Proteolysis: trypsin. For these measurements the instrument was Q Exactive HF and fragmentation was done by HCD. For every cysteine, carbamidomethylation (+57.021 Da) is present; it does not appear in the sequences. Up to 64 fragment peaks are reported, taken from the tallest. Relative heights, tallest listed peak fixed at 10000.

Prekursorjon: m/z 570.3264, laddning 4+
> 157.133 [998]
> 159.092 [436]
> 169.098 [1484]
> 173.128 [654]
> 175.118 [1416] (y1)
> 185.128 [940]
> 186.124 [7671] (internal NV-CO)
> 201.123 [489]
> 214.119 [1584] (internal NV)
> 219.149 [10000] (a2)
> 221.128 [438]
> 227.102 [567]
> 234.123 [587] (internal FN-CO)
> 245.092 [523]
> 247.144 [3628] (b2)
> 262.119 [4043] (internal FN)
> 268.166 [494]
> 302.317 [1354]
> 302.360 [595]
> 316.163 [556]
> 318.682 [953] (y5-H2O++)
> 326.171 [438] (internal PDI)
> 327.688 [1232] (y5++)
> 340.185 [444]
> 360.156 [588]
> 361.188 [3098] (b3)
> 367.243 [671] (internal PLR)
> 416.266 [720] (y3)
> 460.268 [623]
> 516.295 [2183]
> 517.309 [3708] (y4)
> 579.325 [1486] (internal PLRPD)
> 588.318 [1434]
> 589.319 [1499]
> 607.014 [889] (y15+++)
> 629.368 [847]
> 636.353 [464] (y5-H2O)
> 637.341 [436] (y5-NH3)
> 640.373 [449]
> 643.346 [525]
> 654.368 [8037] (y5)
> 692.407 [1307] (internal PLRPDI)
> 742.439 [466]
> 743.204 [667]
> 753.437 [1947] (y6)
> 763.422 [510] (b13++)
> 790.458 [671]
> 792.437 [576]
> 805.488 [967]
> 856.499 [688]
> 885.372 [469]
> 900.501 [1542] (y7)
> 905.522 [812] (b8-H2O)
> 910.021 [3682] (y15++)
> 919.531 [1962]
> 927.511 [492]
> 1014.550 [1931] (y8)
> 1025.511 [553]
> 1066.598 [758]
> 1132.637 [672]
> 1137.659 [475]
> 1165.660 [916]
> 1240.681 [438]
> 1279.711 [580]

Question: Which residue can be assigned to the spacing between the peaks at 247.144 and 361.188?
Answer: Taking the difference yields 114.044, in agreement with asparagine (N), residue mass 114.043.

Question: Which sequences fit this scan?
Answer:
#1 VFNVPLRPDIINFVHTQLR, probability 99%

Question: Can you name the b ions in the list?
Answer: b2, b3 and b13.

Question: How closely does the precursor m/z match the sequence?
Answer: The error is +0.8 ppm, given a calculated m/z of 570.3259.

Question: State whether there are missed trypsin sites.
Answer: Count: 0.